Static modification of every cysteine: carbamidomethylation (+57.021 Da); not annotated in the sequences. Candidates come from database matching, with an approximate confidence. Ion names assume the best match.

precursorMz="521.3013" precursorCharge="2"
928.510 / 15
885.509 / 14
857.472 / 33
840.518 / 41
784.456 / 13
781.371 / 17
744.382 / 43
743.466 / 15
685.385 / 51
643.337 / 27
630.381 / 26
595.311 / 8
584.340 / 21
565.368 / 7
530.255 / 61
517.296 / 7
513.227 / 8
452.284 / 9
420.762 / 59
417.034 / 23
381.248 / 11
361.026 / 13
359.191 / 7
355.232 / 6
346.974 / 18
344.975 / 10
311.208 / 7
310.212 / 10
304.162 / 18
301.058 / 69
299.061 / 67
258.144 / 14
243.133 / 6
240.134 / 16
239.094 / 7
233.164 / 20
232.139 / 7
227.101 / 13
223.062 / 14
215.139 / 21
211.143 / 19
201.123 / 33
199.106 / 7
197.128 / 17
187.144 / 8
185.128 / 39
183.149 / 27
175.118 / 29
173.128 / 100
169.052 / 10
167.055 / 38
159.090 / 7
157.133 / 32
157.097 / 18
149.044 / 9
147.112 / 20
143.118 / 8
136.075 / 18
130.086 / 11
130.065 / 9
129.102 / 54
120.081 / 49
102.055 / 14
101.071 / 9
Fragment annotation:
* 175.12 = y(1)
* 304.16 = y(2)
* 530.26 = y(4)
* 643.34 = y(5)
* 744.38 = y(6)
* 857.47 = y(7)
* 928.51 = y(8)
* 185.13 = b(2)
* 513.23 = y(4)-NH3
* 381.25 = b(4)-H2O
* 157.13 = a(2)
* 102.06 = imm. E
What it could be:
1) LALTLPEER (prob. 99%)
Calculated mass: 1040.5866 Da
Bond coverage: 7 of 8
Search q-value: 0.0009
Protein match: Uncharacterized protein (AXG93_4361s1050, A0A176WN90)
Location: 116-124
Protein's organism: Marchantia polymorpha
Measured neutral mass: 1040.588 Da

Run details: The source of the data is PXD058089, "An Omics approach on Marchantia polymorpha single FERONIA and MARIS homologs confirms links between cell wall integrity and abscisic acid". The sample was obtained from Marchantia polymorpha. Sample conditions: run type: fraction series; material: thallus with rhizoids; pooled conditions: Tak-1, Tak-2, Mpfer-1, Mpmri-1; extract: strong cation exchange fractionation; fraction: SCX fraction 7. Peptides were generated by digestion with trypsin. Measured on Q Exactive Plus (HCD).